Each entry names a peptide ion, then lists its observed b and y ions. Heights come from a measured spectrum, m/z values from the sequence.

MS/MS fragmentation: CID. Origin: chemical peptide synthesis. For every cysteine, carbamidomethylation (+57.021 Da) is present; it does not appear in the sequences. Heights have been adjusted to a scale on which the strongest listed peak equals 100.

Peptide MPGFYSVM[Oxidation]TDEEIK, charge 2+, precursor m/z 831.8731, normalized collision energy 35
260.197 = 8 "y2"
286.122 = 6 "b3"
389.239 = 3 "y3"
433.190 = 14 "b4"
518.282 = 19 "y4"
534.250 = 1 "y9++"
596.254 = 21 "b5"
615.782 = 6 "y10++"
633.309 = 8 "y5"
683.286 = 4 "b6"
689.316 = 1 "y11++"
717.826 = 4 "y12++"
734.357 = 32 "y6"
766.353 = 100 "y13++"
782.354 = 9 "b7"
881.392 = 33 "y7"
929.390 = 6 "b8"
980.461 = 24 "y8"
1030.437 = 3 "b9"
1067.493 = 72 "y9"
1145.464 = 23 "b10"
1230.556 = 79 "y10"
1274.507 = 7 "b11"
1377.624 = 9 "y11"
1403.549 = 18 "b12"
1434.646 = 17 "y12"
1516.633 = 12 "b13"
1531.698 = 5 "y13"

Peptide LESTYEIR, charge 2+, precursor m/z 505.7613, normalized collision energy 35
175.119 = 2 "y1"
243.134 = 37 "b2"
288.203 = 6 "y2"
290.658 = 1 "y4++"
330.166 = 3 "b3"
341.182 = 1 "y5++"
384.698 = 1 "y6++"
417.246 = 5 "y3"
431.214 = 2 "b4"
449.219 = 1 "y7++"
580.309 = 9 "y4"
594.277 = 2 "b5"
681.357 = 8 "y5"
723.320 = 2 "b6"
768.389 = 100 "y6"
836.404 = 2 "b7"
897.431 = 3 "y7"

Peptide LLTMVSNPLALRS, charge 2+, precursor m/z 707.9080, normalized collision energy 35
227.175 = 3 "b2"
262.151 = 11 "y2"
328.223 = 10 "b3"
375.235 = 15 "y3"
429.246 = 1 "y8++"
446.272 = 20 "y4"
459.264 = 5 "b4"
478.780 = 2 "y9++"
544.300 = 4 "y10++"
558.332 = 22 "b5"
559.356 = 8 "y5"
594.824 = 27 "y11++"
645.364 = 12 "b6"
651.366 = 7 "y12++"
655.387 = 40 "b12++"
656.409 = 75 "y6"
759.407 = 12 "b7"
770.452 = 45 "y7"
856.460 = 2 "b8"
857.484 = 100 "y8"
956.552 = 41 "y9"
969.544 = 8 "b9"
1040.581 = 8 "b10"
1087.593 = 14 "y10"
1153.665 = 9 "b11"
1188.641 = 17 "y11"
1301.725 = 1 "y12"
1309.766 = 1 "b12"